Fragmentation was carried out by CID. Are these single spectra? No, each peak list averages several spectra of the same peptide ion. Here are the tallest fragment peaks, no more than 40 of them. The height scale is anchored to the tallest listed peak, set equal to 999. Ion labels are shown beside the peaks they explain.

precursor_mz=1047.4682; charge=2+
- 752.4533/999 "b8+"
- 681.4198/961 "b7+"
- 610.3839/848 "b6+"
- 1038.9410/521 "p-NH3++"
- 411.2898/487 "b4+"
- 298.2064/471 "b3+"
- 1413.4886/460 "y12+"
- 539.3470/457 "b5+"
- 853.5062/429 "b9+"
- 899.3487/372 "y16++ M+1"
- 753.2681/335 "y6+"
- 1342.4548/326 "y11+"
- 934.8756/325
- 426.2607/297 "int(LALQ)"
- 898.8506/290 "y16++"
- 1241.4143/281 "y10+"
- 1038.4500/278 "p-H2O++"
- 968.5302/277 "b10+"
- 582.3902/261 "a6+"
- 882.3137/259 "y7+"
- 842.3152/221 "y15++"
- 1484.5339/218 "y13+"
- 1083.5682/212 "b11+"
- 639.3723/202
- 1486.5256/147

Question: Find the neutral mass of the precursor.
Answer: M = (m/z − 1.00728) × 2 = 2092.922 Da.

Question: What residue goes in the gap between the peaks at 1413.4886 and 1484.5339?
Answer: With a residue mass of 71.0371, alanine (A) matches the gap of 71.0453.

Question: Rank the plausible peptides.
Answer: LLALQAAATDDEEDC[Carbamidomethyl]TSDR
Confidence: 0.99
Alternative assignments: none

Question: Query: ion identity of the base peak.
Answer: m/z 752.4533 is assigned as b8+, that is, the first 8 residues (LLALQAAA), charge 1+.

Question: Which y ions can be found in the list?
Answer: y6, y7, y10, y11, y12, y13, y15 and y16.

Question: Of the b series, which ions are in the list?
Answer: b3, b4, b5, b6, b7, b8, b9, b10 and b11.

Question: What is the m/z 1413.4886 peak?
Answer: m/z 1413.4886 = y12+; the last 12 residues (ATDDEEDCTSDR), charge 1+.